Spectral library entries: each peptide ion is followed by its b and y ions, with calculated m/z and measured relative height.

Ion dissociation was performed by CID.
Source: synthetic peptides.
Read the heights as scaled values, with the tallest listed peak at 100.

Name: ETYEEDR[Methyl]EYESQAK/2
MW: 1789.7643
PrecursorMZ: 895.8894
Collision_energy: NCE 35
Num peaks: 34
346.21 4 y3
394.16 3 b3
433.24 66 y4
469.20 1 b7²⁺
512.76 23 y8²⁺
523.20 2 b4
533.72 4 b8²⁺
562.28 16 y5
570.27 7 y9²⁺
615.25 5 b9²⁺
634.79 27 y10²⁺
652.25 8 b5
679.77 8 b10²⁺
699.31 8 y11²⁺
723.29 11 b11²⁺
725.35 25 y6
767.27 15 b6
780.84 24 y12²⁺
787.32 9 b12²⁺
822.84 9 b13²⁺
831.37 64 y13²⁺
854.39 28 y7
937.39 5 b7
1024.51 93 y8
1066.43 23 b8
1139.53 18 y9
1229.50 38 b9
1268.58 10 y10
1358.54 100 b10
1397.62 6 y11
1445.57 32 b11
1573.63 42 b12
1644.67 50 b13
1661.73 3 y13

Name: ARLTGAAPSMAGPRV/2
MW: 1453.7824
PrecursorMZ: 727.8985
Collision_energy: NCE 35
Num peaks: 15
428.26 17 y4
499.30 17 y5
570.34 17 b6
641.37 50 b7
669.36 50 b14²⁺
692.38 25 y14²⁺
814.42 100 y8
825.46 8 b9
885.46 50 y9
956.50 50 y10
1013.52 42 y11
1027.54 42 b11
1084.56 33 b12
1114.57 42 y12
1227.65 58 y13

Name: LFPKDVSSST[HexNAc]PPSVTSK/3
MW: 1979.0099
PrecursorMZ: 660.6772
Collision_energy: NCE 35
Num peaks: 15
261.16 11 b2
358.21 18 b3
434.26 1 y4
510.27 2 y8²⁺
618.35 3 y6
633.32 10 b10²⁺
640.81 1 y11²⁺
700.40 1 b6
715.40 38 y7
787.43 1 b7
811.91 2 y14²⁺
860.44 100 y15²⁺
874.47 1 b8
961.50 3 b9
1265.63 2 b10

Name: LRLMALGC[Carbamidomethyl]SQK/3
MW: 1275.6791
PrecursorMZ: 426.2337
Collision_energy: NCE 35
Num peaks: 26
147.11 1 y1
257.66 3 b4²⁺
261.62 5 y4²⁺
270.19 1 b2
275.17 1 y2
290.13 31 y5²⁺
293.18 12 b5²⁺
346.67 36 y6²⁺
349.72 81 b6²⁺
362.20 9 y3
378.23 19 b7²⁺
382.19 17 y7²⁺
383.28 3 b3
458.25 5 b8²⁺
501.76 3 b9²⁺
504.25 6 y9²⁺
514.32 38 b4
522.23 19 y4
565.79 18 b10²⁺
579.26 100 y5
582.30 3 y10²⁺
585.35 47 b5
692.34 8 y6
698.44 14 b6
755.46 2 b7
763.38 5 y7

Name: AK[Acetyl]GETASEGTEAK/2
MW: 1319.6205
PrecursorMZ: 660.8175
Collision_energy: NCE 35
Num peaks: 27
218.15 7 y2
242.15 8 b2
299.17 4 b3
347.19 9 y3
396.69 2 y8²⁺
428.21 20 b4
448.24 11 y4
487.72 2 b10²⁺
505.26 39 y5
529.26 16 b5
540.25 2 y11²⁺
552.25 2 b11²⁺
587.76 2 b12²⁺
600.30 30 b6
625.30 2 y12²⁺
634.30 28 y6
687.33 4 b7
721.34 86 y7
792.37 64 y8
816.37 15 b8
873.39 8 b9
893.42 100 y9
974.44 5 b10
1022.46 17 y10
1079.49 43 y11
1103.49 12 b11
1174.52 10 b12

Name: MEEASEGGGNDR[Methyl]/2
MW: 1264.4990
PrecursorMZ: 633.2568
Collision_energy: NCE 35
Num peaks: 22
189.13 3 y1
261.09 10 b2
359.66 1 y7²⁺
390.13 19 b3
418.20 3 y3
438.69 1 y9²⁺
461.17 20 b4
475.23 35 y4
503.22 24 y10²⁺
532.25 29 y5
548.20 9 b5
567.74 1 y11²⁺
589.27 100 y6
677.24 21 b6
718.31 21 y7
734.27 7 b7
805.34 45 y8
848.31 1 b9
876.38 31 y9
962.35 2 b10
1005.42 34 y10
1077.38 2 b11

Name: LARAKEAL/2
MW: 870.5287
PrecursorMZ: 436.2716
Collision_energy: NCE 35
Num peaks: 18
132.10 6 y1
185.13 4 b2
203.14 14 y2
270.68 6 b5²⁺
332.18 2 y3
335.21 18 b6²⁺
341.23 6 b3
344.21 4 y6²⁺
370.72 100 b7²⁺
379.73 58 y7²⁺
412.27 5 b4
460.28 1 y4
531.31 3 y5
540.36 30 b5
669.40 29 b6
687.41 4 y6
740.44 7 b7
758.45 8 y7

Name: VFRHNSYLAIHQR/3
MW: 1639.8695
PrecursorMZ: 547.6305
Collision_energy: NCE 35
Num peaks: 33
175.12 9 y1
220.62 11 y3²⁺
270.66 3 b4²⁺
277.16 11 y4²⁺
303.18 19 y2
312.68 10 y5²⁺
327.68 8 b5²⁺
369.22 13 y6²⁺
371.19 28 b6²⁺
403.25 6 b3
440.24 64 y3
450.76 5 y7²⁺
452.72 76 b7²⁺
494.27 7 y8²⁺
509.27 71 b8²⁺
540.30 11 b4
553.32 27 y4
601.33 20 b10²⁺
619.82 4 y10²⁺
624.36 100 y5
654.35 6 b5
669.86 16 b11²⁺
697.87 8 y11²⁺
733.89 8 b12²⁺
737.44 47 y6
741.38 9 b6
771.41 6 y12²⁺
900.51 11 y7
904.44 14 b7
987.54 2 y8
1017.53 5 b8
1088.56 6 b9
1201.65 6 b10